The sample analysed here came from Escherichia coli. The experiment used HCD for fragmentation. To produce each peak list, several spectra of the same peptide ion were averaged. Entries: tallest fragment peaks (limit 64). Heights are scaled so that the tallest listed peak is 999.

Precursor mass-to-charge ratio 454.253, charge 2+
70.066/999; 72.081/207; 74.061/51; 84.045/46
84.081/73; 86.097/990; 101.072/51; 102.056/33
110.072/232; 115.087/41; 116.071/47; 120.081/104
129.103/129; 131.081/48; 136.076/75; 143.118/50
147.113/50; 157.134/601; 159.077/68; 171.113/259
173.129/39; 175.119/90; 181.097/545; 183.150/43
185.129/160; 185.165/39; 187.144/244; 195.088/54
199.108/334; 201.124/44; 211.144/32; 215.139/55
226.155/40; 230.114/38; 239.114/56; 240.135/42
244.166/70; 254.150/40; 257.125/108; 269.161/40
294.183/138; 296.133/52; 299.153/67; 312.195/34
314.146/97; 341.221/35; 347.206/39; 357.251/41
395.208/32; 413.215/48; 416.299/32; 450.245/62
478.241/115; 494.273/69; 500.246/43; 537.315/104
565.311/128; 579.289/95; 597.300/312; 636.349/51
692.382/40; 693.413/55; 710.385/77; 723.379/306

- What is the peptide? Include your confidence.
  AISAAFTAR (firm)

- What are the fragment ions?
  y(1) +R 175.12
y(3) +TA 347.21
y(4) +F 494.27
y(5) +A 565.31
y(6) +A 636.35
y(7) +S 723.38
b(2) +AI 185.13
b(3)-H2O 254.15
a(2) 157.13
a(3) 244.17
int. SAA 230.11
T immonium 74.06
L/I immonium 86.10
F immonium 120.08

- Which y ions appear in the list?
  y1, y3, y4, y5, y6 and y7.

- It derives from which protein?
  Probable cyclic di-GMP phosphodiesterase PdeK (pdeK, P37649), residues 380 to 388.

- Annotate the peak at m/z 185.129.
  m/z 185.129 represents b(2), namely the first 2 residues (AI), charge 1+.

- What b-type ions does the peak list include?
  b2.